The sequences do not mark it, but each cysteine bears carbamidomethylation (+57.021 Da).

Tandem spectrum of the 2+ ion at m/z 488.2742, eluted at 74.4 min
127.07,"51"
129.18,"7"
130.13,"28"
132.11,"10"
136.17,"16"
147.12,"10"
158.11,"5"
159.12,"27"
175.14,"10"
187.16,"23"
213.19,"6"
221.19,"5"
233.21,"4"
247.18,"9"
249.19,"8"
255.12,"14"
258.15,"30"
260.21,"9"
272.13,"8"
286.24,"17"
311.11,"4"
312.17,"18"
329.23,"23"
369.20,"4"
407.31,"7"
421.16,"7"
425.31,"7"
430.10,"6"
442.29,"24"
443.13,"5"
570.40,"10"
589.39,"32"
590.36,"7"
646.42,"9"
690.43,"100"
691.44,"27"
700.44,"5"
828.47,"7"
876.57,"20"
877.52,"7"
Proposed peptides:
* VWTFLGPR (confidence 99%)
Calculated mass: 974.5338 Da; Explained intensity: 62%; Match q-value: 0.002; Protein's organism: Mycolicibacterium smegmatis; Precursor neutral mass: 974.534 Da
Peak annotations:
175.14	y1
272.13	y2
329.23	y3
442.29	y4
589.39	y5
690.43	y6
876.57	y7
286.24	b2
158.11	y1-17
255.12	y2-17
311.11	y3-18
312.17	y3-17
425.31	y4-17
369.20	b3-18
258.15	a2
159.12	immonium W
443.13	y4 13C
590.36	y5 13C
691.44	y6 13C
877.52	y7 13C

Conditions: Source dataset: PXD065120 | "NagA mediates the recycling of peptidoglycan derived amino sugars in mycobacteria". Organism: Mycolicibacterium smegmatis. Recorded for this sample: material: whole cells; medium: Middlebrook 7H9; time: mid-exponential phase (OD600 0.8); genotype: wild type. The proteins were cleaved with trypsin. Acquisition was done on Orbitrap Fusion. Fragments were measured at unit resolution, so match them within 0.5 m/z.